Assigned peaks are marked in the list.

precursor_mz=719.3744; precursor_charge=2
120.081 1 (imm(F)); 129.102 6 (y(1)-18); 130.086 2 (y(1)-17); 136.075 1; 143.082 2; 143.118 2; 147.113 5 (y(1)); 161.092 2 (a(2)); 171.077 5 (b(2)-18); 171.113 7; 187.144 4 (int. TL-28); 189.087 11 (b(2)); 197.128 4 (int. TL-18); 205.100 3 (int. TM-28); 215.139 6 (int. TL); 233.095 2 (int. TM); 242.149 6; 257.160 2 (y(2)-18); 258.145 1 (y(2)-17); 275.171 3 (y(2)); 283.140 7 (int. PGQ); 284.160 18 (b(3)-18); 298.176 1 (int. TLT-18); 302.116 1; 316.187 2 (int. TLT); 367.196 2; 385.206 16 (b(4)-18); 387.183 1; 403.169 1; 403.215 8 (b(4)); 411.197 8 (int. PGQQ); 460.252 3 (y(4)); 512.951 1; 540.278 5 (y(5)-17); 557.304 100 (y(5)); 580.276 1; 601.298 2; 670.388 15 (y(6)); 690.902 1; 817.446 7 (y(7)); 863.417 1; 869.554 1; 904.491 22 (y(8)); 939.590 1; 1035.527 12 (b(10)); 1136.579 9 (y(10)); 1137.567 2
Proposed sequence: STLTMSFIPGQQK (high)
Precursor mass error: +0.6 ppm
Intensity explained: 90%
Bond coverage: 11 of 12
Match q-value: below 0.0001
From protein: Transcriptional regulator, AsnC family (NVIE_019760, A0A060HSU5)
Species: Nitrososphaera viennensis
Measured neutral mass: 1436.734 Da

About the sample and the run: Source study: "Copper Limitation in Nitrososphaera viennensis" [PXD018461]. This sample is of Nitrososphaera viennensis EN76 origin. Conditions of this sample: strain: EN76; material: cells; treatment: copper limitation (TETA chelator); time: 13 days; extract: TRIzol protein extract. Enzyme: trypsin. The instrument in this experiment was Q Exactive Plus. Charge deconvolution was applied to those fragments whose charge was readable.